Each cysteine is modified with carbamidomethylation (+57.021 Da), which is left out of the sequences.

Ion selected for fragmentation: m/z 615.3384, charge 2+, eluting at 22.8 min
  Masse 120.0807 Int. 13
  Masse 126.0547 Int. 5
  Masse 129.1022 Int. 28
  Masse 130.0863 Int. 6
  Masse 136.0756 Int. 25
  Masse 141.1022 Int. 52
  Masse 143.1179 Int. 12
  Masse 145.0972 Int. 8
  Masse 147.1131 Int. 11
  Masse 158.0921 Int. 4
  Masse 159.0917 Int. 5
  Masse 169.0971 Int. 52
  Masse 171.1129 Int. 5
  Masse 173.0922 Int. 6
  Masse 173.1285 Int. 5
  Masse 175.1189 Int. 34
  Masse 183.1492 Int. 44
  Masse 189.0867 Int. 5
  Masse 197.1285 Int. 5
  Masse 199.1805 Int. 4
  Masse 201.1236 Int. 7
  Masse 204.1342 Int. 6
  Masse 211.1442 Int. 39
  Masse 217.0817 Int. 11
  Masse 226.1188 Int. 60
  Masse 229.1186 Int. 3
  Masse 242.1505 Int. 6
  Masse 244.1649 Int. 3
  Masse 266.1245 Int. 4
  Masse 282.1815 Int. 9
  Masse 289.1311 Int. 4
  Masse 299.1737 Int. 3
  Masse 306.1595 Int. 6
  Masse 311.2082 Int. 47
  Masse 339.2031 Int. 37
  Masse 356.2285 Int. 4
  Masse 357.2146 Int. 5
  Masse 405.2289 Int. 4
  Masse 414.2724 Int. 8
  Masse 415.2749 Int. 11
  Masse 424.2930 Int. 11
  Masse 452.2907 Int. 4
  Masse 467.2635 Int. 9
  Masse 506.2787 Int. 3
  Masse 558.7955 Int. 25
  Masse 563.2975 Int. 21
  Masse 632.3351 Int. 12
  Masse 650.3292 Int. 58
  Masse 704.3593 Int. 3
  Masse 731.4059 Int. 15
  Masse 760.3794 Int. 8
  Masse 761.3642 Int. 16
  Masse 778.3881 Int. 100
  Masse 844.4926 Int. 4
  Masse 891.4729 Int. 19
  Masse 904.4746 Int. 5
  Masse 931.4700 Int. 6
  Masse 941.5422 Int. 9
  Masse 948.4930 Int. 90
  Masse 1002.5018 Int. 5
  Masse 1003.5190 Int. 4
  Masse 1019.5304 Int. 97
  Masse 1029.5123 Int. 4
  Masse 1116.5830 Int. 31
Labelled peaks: y1 +R 175.1189, y2 +M 306.1595, y3 +V 405.2289, y4 +T 506.2787, y5 +G 563.2975, y6 +S 650.3292, y7 +Q 778.3881, y8 +I 891.4729, y9 +G 948.4930, y10 +A 1019.5304, y11 +P 1116.5830, y11++ 558.7955, b2 +IP 211.1442, b3 +A 282.1815, b4 +G 339.2031, b5 +I 452.2907, y1-NH3 158.0921, y2-NH3 289.1311, y7-H2O 760.3794, y7-NH3 761.3642, y9-NH3 931.4700, y10-NH3 1002.5018, a2 183.1492, a4 311.2082, a5 424.2930, internal PA-CO 141.1022, internal GI-CO 143.1179, internal PA 169.0971, internal GI 171.1129, internal TV-CO 173.1285, internal TV 201.1236, internal PAG 226.1188, internal IQ 242.1505, internal GIQ 299.1737, internal PAGIQ 467.2635
Leading candidate: IPAGIQSGTVMR (confidence 99%)
Elemental formula: C52H92N16O16S
Cleavages seen: 11 of 11
Neutral mass: 1228.662 Da

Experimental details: Digestion enzyme: trypsin. These are HCD spectra acquired on Q Exactive HF.